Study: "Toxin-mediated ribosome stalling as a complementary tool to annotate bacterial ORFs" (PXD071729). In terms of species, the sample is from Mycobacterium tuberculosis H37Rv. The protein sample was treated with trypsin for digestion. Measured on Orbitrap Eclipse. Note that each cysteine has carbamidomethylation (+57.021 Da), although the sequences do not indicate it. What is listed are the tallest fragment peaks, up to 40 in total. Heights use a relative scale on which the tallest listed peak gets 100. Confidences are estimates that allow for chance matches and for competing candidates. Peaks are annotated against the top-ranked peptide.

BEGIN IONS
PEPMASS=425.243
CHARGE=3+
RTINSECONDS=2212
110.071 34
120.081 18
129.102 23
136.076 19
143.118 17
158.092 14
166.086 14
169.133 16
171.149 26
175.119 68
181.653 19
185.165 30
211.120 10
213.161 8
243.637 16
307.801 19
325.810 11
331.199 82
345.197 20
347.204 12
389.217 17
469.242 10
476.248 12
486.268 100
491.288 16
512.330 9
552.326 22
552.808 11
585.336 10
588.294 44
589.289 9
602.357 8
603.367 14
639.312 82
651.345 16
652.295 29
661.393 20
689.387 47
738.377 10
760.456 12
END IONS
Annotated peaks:
175.119: y1
389.217: y3
486.268: y4
243.637: y4^2
585.336: y5
552.326: b6
689.387: b7
345.197: b7^2
158.092: y1-NH3
469.242: y4-NH3
143.118: a2
661.393: a7
110.071: imm(H)
Proposed sequence: GLARPGHVPVDR, probable
Mods: none | Formula: C55H92N20O15 | Calculated mass: 1272.7051 Da | Matched intensity: 40% | Organism: Mycobacterium tuberculosis | Neutral mass: 1272.707 Da
Probably mixed in: LVYETAR, 2+, precursor 426.24. Ions: b2 213.161, y3 347.204, y4 476.248, y5 639.312, y6 738.377